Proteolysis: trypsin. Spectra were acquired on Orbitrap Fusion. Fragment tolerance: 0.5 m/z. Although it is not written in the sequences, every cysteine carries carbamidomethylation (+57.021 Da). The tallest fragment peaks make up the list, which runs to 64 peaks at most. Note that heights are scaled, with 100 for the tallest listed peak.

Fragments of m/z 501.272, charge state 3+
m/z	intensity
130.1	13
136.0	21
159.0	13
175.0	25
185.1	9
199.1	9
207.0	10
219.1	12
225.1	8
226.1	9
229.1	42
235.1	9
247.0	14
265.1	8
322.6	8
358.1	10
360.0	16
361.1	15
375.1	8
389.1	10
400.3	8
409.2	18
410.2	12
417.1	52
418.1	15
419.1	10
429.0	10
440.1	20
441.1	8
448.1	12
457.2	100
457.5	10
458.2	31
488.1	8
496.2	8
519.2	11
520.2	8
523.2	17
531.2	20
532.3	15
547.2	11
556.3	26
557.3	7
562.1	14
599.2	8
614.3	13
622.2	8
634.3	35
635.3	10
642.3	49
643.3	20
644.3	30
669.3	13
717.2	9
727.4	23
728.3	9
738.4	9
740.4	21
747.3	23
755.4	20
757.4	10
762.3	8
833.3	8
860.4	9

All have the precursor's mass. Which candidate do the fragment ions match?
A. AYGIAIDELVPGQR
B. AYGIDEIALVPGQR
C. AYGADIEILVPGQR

Answer: B, AYGIDEIALVPGQR. Series b and y, matched ions: 9 for A, 12 for B and 9 for C.

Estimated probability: 0.99
Explained peaks: 136.0 is Imm-Y; 175.0 is y1; 207.0 is a2; 229.1 is y4²⁺; 235.1 is b2; 360.0 is y3; 417.1 is b8²⁺; 440.1 is y4-NH3; 441.1 is y4-NH3 isotope; 457.2 is y4; 520.2 is b5; 523.2 is b10²⁺; 556.3 is y5; 557.3 is y5 isotope; 634.3 is y12²⁺; 669.3 is y6; 740.4 is y7; 762.3 is b7; 833.3 is b8